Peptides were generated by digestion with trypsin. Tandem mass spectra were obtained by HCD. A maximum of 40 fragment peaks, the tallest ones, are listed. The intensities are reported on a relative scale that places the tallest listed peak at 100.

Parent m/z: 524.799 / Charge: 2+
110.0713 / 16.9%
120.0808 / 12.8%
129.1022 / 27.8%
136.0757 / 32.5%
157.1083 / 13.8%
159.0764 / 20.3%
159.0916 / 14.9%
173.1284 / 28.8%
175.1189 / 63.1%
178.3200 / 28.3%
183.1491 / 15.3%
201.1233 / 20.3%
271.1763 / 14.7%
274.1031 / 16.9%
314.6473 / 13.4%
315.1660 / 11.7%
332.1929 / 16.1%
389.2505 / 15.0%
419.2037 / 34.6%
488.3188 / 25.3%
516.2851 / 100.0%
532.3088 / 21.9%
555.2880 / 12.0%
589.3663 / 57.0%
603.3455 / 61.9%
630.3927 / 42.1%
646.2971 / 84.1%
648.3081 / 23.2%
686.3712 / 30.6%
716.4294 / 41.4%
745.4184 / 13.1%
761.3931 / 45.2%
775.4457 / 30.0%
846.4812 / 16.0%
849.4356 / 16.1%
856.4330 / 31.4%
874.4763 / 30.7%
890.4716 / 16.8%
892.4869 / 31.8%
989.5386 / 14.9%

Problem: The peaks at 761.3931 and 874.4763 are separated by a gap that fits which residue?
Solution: The interval measures 113.0832 and matches leucine or isoleucine (L/I), residue mass 113.0841.

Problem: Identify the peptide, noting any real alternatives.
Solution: RFDASALLR
Probability correct: 0.99

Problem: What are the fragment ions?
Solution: 175.1189 -> y1, 630.3927 -> y6, 745.4184 -> y7, 892.4869 -> y8, 419.2037 -> b3, 648.3081 -> b6, 761.3931 -> b7, 874.4763 -> b8, 157.1083 -> y1-H2O, 271.1763 -> y2-NH3, 846.4812 -> a8, 516.2851 -> parent-NH3++, 274.1031 -> internal-DAS, 120.0808 -> imm(F)

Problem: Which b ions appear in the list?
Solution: b3, b6, b7 and b8.

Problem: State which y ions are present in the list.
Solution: y1, y6, y7 and y8.

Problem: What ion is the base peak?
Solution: m/z 516.2851, ion parent-NH3++, the whole peptide after loss of ammonia.